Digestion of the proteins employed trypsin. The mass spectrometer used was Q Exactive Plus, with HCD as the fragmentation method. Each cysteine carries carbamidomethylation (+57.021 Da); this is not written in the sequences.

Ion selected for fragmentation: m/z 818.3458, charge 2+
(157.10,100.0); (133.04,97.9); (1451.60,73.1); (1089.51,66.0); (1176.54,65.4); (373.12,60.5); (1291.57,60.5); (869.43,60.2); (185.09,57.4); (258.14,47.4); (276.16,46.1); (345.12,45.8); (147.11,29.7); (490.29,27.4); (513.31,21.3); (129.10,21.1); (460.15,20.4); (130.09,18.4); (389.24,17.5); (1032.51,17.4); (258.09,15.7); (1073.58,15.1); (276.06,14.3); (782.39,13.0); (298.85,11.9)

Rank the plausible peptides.
SPCDSGYSYETIEK
Match confidence: almost certain, 99%

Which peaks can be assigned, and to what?
157.10 a2; 133.04 immonium C(cam); 1451.60 y12; 1089.51 y9; 1176.54 y10; 373.12 int. PCD; 1291.57 y11; 869.43 y7; 185.09 b2; 258.14 y2-18; 276.16 y2; 345.12 b3; 147.11 y1; 490.29 y4; 129.10 y1-18; 460.15 b4; 130.09 y1-17; 389.24 y3; 258.09 int. PC; 276.06 int. CD; 782.39 y6

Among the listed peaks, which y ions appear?
y1, y2, y3, y4, y6, y7, y9, y10, y11 and y12.

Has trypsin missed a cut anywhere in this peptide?
Missed cleavages: none.

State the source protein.
Microtubule-associated protein 1B (Map1b, P14873), residues 1911 to 1924.